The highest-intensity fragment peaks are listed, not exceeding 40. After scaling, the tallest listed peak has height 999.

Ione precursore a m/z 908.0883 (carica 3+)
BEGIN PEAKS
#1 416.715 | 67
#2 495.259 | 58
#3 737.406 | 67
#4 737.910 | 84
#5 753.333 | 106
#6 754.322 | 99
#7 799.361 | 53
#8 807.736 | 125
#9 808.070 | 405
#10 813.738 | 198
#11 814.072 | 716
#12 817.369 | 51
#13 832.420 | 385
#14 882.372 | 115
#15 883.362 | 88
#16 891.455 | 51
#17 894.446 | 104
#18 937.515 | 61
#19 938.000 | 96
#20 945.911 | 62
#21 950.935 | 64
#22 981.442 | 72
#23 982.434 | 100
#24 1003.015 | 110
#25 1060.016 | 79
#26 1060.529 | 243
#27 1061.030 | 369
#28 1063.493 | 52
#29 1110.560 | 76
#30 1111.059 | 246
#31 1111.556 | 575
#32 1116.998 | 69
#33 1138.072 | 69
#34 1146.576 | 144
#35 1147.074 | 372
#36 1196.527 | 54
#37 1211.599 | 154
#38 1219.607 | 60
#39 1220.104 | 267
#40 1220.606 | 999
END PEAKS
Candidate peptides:
1. NVYIGTSSPWTMYDFQPGTAEVMK, toss-up
Assigned peaks:
BEGIN PEAKS
#1 416.715 | 67 y8++
#2 495.259 | 58 ?
#3 737.406 | 67 ?
#4 737.910 | 84 ?
#5 753.333 | 106 ?
#6 754.322 | 99 ?
#7 799.361 | 53 ?
#8 807.736 | 125 ?
#9 808.070 | 405 ?
#10 813.738 | 198 ?
#11 814.072 | 716 ?
#12 817.369 | 51 ?
#13 832.420 | 385 y8
#14 882.372 | 115 ?
#15 883.362 | 88 ?
#16 891.455 | 51 ?
#17 894.446 | 104 ?
#18 937.515 | 61 ?
#19 938.000 | 96 ?
#20 945.911 | 62 ?
#21 950.935 | 64 y16++
#22 981.442 | 72 ?
#23 982.434 | 100 ?
#24 1003.015 | 110 ?
#25 1060.016 | 79 ?
#26 1060.529 | 243 ?
#27 1061.030 | 369 ?
#28 1063.493 | 52 ?
#29 1110.560 | 76 ?
#30 1111.059 | 246 ?
#31 1111.556 | 575 ?
#32 1116.998 | 69 y20++
#33 1138.072 | 69 ?
#34 1146.576 | 144 ?
#35 1147.074 | 372 ?
#36 1196.527 | 54 ?
#37 1211.599 | 154 ?
#38 1219.607 | 60 ?
#39 1220.104 | 267 ?
#40 1220.606 | 999 ?
END PEAKS

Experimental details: The proteins underwent trypsin digestion. Acquisition: CID on LTQ Orbitrap Velos.